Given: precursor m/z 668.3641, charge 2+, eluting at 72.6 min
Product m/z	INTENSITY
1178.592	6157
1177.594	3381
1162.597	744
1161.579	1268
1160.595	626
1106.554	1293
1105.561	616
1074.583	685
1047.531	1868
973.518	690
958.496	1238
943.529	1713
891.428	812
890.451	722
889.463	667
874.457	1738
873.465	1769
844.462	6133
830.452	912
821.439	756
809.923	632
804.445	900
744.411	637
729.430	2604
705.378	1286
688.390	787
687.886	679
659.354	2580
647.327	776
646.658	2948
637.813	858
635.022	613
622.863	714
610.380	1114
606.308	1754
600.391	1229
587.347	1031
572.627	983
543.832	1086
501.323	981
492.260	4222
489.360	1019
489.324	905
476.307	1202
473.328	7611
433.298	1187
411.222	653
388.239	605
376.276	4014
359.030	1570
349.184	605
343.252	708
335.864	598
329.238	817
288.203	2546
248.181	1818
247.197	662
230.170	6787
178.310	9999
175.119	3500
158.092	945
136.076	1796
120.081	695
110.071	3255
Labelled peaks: y1 (175.119) | y4 (492.260) | b2 (388.239) | b3 (501.323) | b4 (600.391) | b5 (729.430) | b6 (844.462) | b7 (943.529) | y1-NH3 (158.092) | a3 (473.328) | precursor-H2O(2+) (659.354) | intact tag (230.170)
Peptide: (tmt)-GTLVEDVMSR [0.99]
Chemical formula: C53[13C]4H99N14[15N]O19S | Calculated mass: 1334.7067 Da | Precursor error: +5.2 ppm | Cleavages seen: 7 of 9 | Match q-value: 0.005
Looks chimeric with: (tmt)-FNDVVNEIR, 2+, precursor 667.87. Ions: y2 (288.203) | b3 (606.308) | b4 (705.378) | b5 (804.445) | y8 (958.496) | b7 (1047.531)

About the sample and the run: The sample is from Arabidopsis thaliana. Sample details: strain: Col-4; material: seedlings; genotype: wild type; medium: half-strength Murashige and Skoog, 1% sucrose, agar; fraction: 5. Enzyme used for proteolysis: trypsin. The fragmentation method was HCD, and the measurements were made on Orbitrap Fusion Lumos.